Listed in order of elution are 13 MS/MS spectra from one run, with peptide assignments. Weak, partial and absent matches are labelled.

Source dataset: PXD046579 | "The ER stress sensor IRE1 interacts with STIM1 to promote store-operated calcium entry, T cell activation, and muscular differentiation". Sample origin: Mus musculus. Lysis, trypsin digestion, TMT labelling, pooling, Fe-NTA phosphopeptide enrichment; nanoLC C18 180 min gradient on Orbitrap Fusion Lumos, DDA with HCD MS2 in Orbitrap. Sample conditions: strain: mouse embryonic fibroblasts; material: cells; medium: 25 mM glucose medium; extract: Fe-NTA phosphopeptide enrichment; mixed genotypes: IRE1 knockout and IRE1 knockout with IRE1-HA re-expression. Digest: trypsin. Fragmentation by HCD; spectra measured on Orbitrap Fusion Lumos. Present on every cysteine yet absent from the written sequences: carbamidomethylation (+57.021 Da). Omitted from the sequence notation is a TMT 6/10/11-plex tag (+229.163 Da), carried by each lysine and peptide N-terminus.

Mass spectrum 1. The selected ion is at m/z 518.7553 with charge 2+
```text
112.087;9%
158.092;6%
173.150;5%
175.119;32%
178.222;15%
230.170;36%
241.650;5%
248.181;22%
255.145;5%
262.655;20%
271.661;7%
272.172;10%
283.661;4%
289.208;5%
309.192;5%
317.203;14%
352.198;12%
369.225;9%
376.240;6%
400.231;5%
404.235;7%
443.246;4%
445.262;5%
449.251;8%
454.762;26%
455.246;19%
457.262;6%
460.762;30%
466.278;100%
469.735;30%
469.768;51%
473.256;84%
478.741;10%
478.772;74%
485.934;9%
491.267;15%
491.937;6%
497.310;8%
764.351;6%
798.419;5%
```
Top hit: SSS[+79.9663]PPPR
Posterior probability: 98%
Other contenders: -
Formula: C38[13C]4H71N11[15N]O16P
Precursor mass error: +0.7 ppm
Intensity explained: 54%
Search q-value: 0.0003
Marked peaks: 112.087 immonium R-NH3 | 158.092 y1-NH3 | 175.119 y1 | 230.170 whole tag | 255.145 y2-NH3 | 272.172 y2 | 289.208 a1 | 317.203 b1 | 352.198 y3-NH3 | 369.225 y3 | 376.240 a2 | 404.235 b2 | 449.251 y4-NH3 | 466.278 y4 | 469.768 precursor-H3PO4++ | 473.256 b3-H3PO4

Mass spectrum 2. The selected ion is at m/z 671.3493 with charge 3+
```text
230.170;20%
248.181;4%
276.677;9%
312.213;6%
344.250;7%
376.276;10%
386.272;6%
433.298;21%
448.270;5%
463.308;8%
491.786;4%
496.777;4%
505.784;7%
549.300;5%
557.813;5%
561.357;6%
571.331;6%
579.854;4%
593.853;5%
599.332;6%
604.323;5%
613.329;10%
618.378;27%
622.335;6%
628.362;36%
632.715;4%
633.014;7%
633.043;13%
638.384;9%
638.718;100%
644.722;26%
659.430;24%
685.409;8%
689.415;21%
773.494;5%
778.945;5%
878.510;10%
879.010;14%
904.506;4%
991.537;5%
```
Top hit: RPS[+79.9663]VGSQSSQAGQGK
Posterior probability: 75%
Other contenders: RPSVGS[+79.9663]QSSQAGQGK, 20%
The site of the modification is ambiguous.
Marked peaks, taking the likeliest candidate: 230.170 whole tag | 276.677 b3-H3PO4++ | 376.276 y1 | 386.272 b1 | 433.298 y2 | 505.784 b8-H3PO4++ | 549.300 b9-H3PO4++ | 561.357 y3 | 613.329 b10-H3PO4++ | 618.378 y4 | 622.335 a3 | 689.415 y5 | 904.506 y7 | 991.537 y8

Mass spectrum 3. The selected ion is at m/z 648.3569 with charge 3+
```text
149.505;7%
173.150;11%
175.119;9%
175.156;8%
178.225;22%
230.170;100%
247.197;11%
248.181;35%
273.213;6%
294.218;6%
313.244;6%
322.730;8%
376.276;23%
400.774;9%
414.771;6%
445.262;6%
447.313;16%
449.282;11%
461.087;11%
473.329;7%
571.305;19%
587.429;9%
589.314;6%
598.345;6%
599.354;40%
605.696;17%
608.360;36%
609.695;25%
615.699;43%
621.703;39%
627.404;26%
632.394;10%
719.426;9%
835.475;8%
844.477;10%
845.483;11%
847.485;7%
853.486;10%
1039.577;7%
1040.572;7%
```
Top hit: KGPSS[+79.9663]TGASGQAK
Posterior probability: 85%
Other contenders: KGPS[+79.9663]STGASGQAK, 10%
The site of the modification is ambiguous.
Formula: C71[13C]12H143N19[15N]3O28P
Precursor mass error: -0.2 ppm
Intensity explained: 37%
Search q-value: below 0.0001
Marked peaks, taking the likeliest candidate: 230.170 whole tag | 294.218 b1++ | 322.730 b2++ | 376.276 y1 | 414.771 b4++ | 447.313 y2 | 449.282 b5-H3PO4++ | 587.429 b1 | 615.699 precursor-H3PO4+++ | 632.394 y4 | 719.426 y5 | 847.485 y7

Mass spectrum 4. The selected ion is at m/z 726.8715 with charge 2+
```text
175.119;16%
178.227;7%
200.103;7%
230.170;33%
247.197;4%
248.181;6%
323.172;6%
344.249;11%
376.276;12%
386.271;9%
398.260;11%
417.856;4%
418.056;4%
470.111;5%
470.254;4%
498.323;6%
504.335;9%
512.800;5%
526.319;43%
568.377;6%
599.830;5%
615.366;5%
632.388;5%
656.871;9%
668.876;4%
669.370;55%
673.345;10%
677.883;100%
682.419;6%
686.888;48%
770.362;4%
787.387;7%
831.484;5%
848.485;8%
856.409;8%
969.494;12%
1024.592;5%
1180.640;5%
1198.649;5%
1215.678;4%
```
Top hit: RLS[+79.9663]NPCIQR
Posterior probability: 99%
Other contenders: -
Formula: C54[13C]4H103N19[15N]O19PS
Precursor mass error: +0.9 ppm
Intensity explained: 43%
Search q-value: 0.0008
Marked peaks: 175.119 y1 | 230.170 whole tag | 386.271 b1 | 470.254 b6-H3PO4++ | 568.377 b3-H3PO4 | 673.345 y5 | 677.883 precursor-H3PO4++ | 682.419 b4-H3PO4 | 770.362 y6-NH3 | 787.387 y6 | 856.409 y7-H3PO4 | 969.494 y8-H3PO4 | 1180.640 b8-H3PO4

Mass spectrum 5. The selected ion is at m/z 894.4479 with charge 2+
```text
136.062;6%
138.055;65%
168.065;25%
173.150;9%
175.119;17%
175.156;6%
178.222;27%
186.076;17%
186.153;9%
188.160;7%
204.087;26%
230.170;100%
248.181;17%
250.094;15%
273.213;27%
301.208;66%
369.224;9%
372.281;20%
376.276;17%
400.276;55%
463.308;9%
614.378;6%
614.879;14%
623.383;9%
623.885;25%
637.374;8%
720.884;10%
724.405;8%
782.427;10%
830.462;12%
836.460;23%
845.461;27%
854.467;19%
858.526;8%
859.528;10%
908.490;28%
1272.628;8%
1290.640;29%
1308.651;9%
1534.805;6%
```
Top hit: AVPSES[+79.9663]PSSSSSK
Posterior probability: 80%
Other contenders: AVPS[+79.9663]ESPSSSSSK, 20%
The site of the modification is ambiguous.
Marked peaks, taking the likeliest candidate: 230.170 whole tag | 273.213 a1 | 301.208 b1 | 372.281 a2 | 376.276 y1 | 400.276 b2 | 463.308 y2 | 637.374 y4 | 724.405 y5 | 782.427 b6-H3PO4 | 845.461 precursor-H3PO4++ | 908.490 y7 | 1290.640 y11-H3PO4

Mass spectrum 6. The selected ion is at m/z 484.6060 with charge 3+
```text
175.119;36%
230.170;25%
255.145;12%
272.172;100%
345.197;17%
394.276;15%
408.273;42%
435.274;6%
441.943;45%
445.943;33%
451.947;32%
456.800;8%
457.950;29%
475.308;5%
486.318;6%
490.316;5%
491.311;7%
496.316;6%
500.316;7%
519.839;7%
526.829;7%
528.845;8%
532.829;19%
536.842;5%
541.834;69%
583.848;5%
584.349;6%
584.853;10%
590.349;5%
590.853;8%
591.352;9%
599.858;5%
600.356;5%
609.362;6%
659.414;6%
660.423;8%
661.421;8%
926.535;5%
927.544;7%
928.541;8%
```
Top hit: DLKPST[+79.9663]PR
Posterior probability: 95%
Other contenders: DLKPS[+79.9663]TPR, 5%
The site of the modification is ambiguous.
Formula: C55[13C]8H109N14[15N]2O20P
Precursor mass error: +0.8 ppm
Intensity explained: 54%
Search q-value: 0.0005
Marked peaks, taking the likeliest candidate: 175.119 y1 | 230.170 whole tag | 255.145 y2-NH3 | 272.172 y2 | 345.197 b1 | 408.273 b3++ | 451.947 precursor-H3PO4+++ | 456.800 b4++ | 491.311 b5-H2O++ | 500.316 b5++ | 541.834 b6-H3PO4++

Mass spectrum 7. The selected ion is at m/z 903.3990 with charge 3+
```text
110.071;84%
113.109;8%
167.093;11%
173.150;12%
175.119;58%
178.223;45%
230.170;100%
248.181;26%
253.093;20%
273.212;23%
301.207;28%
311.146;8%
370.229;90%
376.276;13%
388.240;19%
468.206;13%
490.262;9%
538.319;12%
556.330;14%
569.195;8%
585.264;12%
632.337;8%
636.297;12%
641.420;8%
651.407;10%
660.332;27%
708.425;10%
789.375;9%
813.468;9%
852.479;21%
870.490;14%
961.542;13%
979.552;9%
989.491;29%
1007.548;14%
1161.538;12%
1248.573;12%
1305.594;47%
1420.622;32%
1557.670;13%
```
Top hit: AS[+79.9663]PALGSGHHDGSGDSLEM[+15.9949]SSLDR
Posterior probability: 55%
Other contenders: ASPALGSGHHDGSGDS[+79.9663]LEM[+15.9949]SSLDR, 15%; ASPALGSGHHDGSGDSLEM[+15.9949]S[+79.9663]SLDR, 10%; ASPALGSGHHDGS[+79.9663]GDSLEM[+15.9949]SSLDR, 10%
The site of the modification is ambiguous.
Marked peaks, taking the likeliest candidate: 110.071 immonium H | 175.119 y1 | 230.170 whole tag | 253.093 internal-HD | 273.212 a1 | 301.207 b1 | 370.229 b2-H3PO4 | 468.206 b2 | 490.262 y4 | 538.319 b4-H3PO4 | 636.297 b4 | 651.407 b5-H3PO4 | 660.332 y6-CH4SO | 708.425 b6-H3PO4 | 789.375 y7-CH4SO | 852.479 b8-H3PO4 | 989.491 y9-CH4SO | 1161.538 y11-CH4SO | 1248.573 y12-CH4SO | 1305.594 y13-CH4SO | 1420.622 y14-CH4SO | 1557.670 y15-CH4SO

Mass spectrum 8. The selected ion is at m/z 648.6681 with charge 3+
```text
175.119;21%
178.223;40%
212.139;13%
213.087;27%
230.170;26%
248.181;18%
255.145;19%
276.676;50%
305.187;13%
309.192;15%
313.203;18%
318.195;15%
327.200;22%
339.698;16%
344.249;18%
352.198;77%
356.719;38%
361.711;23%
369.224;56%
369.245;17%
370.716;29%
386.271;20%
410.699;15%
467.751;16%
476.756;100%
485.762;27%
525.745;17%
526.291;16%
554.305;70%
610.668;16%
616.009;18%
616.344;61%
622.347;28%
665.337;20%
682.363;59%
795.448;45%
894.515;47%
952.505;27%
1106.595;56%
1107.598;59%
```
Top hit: RPS[+79.9663]TSPDVLQGQPPR
Posterior probability: 95%
Other contenders: -
Formula: C77[13C]4H136N24[15N]O28P
Precursor mass error: -0.2 ppm
Intensity explained: 70%
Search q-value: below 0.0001
Marked peaks: 175.119 y1 | 213.087 internal-PD | 230.170 whole tag | 255.145 y2-NH3 | 276.676 b3-H3PO4++ | 327.200 b4-H3PO4++ | 352.198 y3-NH3 | 369.224 y3 | 370.716 b5-H3PO4++ | 386.271 b1 | 410.699 b5-H2O++ | 476.756 b7-H3PO4++ | 525.745 b7++ | 526.291 b8-H3PO4++ | 554.305 y5 | 616.009 precursor-H3PO4+++ | 665.337 y6-NH3 | 682.363 y6 | 795.448 y7 | 894.515 y8 | 952.505 b7-H3PO4 | 1106.595 y10 | 1107.598 y10 isotope

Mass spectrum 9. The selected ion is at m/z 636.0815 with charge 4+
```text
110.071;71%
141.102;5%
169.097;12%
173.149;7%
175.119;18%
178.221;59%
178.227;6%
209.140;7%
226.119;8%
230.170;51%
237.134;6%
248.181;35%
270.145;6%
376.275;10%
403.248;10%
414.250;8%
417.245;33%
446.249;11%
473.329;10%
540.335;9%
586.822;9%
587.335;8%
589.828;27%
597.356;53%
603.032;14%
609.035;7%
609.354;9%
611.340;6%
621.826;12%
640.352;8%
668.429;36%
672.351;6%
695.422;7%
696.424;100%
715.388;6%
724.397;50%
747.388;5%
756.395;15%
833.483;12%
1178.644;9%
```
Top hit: GPGVGVHVPATPQGS[+79.9663]PM[+15.9949]KDR
Posterior probability: 85%
Other contenders: -
Formula: C101[13C]8H180N29[15N]2O34PS
Precursor mass error: -0.3 ppm
Intensity explained: 61%
Marked peaks: 110.071 immonium H | 141.102 internal-PA-CO | 169.097 internal-PA | 175.119 y1 | 209.140 internal-VH-CO | 226.119 internal-PQ | 230.170 whole tag | 237.134 internal-VH | 270.145 internal-PAT | 414.250 y5-CH4SO++ | 417.245 b7++ | 446.249 y5++ | 540.335 b4 | 597.356 b5 | 621.826 y9-H3PO4++ | 668.429 a6 | 672.351 y10-H3PO4++ | 696.424 b6 | 756.395 y12-H3PO4++ | 833.483 b7

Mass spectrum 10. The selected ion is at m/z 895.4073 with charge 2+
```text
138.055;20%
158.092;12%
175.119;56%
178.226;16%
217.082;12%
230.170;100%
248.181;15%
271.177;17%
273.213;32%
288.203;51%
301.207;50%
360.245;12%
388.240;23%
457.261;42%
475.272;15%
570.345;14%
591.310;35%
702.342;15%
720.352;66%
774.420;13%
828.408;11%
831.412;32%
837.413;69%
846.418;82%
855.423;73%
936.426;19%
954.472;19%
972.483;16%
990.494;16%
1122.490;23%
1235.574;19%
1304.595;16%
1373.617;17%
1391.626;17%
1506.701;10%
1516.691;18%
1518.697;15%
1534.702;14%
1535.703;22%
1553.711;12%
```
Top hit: ASS[+79.9663]LGETDESSELR
Posterior probability: 98%
Other contenders: -
Formula: C66[13C]4H118N18[15N]O33P
Precursor mass error: +1.1 ppm
Intensity explained: 64%
Marked peaks: 158.092 y1-NH3 | 175.119 y1 | 217.082 internal-TD | 230.170 whole tag | 271.177 y2-NH3 | 273.213 a1 | 288.203 y2 | 301.207 b1 | 360.245 a2 | 388.240 b2 | 457.261 b3-H3PO4 | 570.345 b4-H3PO4 | 591.310 y5 | 702.342 y6-H2O | 720.352 y6 | 846.418 precursor-H3PO4++ | 936.426 y8 | 972.483 b8-H3PO4 | 1122.490 y10 | 1235.574 y11 | 1304.595 y12-H3PO4 | 1391.626 y13-H3PO4

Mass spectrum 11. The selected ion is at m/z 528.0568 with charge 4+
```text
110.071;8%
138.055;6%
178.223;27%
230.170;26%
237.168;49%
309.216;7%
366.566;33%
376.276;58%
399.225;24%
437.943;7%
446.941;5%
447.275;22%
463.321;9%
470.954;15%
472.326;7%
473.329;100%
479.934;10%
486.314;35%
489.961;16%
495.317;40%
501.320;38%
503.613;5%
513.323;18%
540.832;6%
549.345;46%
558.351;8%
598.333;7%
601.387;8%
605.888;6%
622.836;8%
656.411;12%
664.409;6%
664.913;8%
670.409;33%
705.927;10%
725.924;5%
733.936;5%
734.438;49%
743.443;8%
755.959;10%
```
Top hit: RKLS[+79.9663]GDLEAGAPK
Posterior probability: 99%
Other contenders: -
Formula: C81[13C]12H161N21[15N]3O28P
Precursor mass error: +0.8 ppm
Intensity explained: 55%
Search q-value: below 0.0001
Marked peaks: 230.170 whole tag | 237.168 y2++ | 376.276 y1 | 399.225 b6+++ | 463.321 b4-H3PO4++ | 473.329 y2 | 479.934 b8+++ | 503.613 b9+++ | 549.345 b6-H3PO4++ | 598.333 b6++ | 601.387 y4 | 605.888 b7-H3PO4++ | 670.409 b8-H3PO4++ | 705.927 b9-H3PO4++ | 734.438 b10-H3PO4++

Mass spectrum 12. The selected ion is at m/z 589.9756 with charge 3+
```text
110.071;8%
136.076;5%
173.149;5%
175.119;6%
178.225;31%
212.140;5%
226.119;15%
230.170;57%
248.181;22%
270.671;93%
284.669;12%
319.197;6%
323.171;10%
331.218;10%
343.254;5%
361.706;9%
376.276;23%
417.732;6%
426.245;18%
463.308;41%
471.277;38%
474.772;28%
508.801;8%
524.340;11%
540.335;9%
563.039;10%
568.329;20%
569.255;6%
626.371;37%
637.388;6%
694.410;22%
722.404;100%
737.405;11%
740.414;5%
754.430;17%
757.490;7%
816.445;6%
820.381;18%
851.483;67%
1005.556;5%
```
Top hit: TAS[+79.9663]PPGPPQYSK
Posterior probability: 99%
Other contenders: -
Formula: C71[13C]8H125N16[15N]2O25P
Precursor mass error: +2.2 ppm
Intensity explained: 65%
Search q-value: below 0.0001
Marked peaks: 136.076 immonium Y | 226.119 internal-PQ | 230.170 whole tag | 323.171 internal-PPQ | 331.218 b1 | 376.276 y1 | 417.732 y5-NH3++ | 426.245 y5++ | 463.308 y2 | 471.277 b3-H3PO4 | 474.772 y6++ | 568.329 b4-H3PO4 | 569.255 b3 | 626.371 y3 | 722.404 b6-H3PO4 | 737.405 y4-NH3 | 754.430 y4 | 820.381 b6 | 851.483 y5 | 1005.556 y7

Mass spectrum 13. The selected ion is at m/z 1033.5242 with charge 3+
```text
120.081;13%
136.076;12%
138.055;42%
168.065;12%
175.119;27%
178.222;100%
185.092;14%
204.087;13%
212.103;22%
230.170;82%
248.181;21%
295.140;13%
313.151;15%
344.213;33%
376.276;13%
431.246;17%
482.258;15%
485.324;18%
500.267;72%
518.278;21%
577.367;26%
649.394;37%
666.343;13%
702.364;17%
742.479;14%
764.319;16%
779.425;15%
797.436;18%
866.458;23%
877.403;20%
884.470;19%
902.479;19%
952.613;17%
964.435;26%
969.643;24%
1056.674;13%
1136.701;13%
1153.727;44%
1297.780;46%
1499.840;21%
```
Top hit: NSS[+79.9663]PSISPNTSFASDGSPSPLGGIKR
Posterior probability: 60%
Other contenders: NSSPSIS[+79.9663]PNTSFASDGSPSPLGGIKR, 20%
The site of the modification is ambiguous.
Marked peaks, taking the likeliest candidate: 120.081 immonium F | 175.119 y1 | 185.092 internal-PS | 212.103 internal-PN | 230.170 whole tag | 295.140 internal-PNT-H2O | 313.151 internal-PNT | 344.213 b1 | 431.246 b2 | 482.258 internal-PSISP | 485.324 y7++ | 500.267 b3-H3PO4 | 577.367 y9++ | 649.394 y11++ | 742.479 y5-NH3 | 764.319 b5-H2O | 797.436 b6-H3PO4 | 877.403 b6-H2O | 884.470 b7-H3PO4 | 952.613 y7-NH3 | 964.435 b7-H2O | 969.643 y7 | 1056.674 y8 | 1136.701 y9-NH3 | 1153.727 y9 | 1297.780 y11 | 1499.840 y13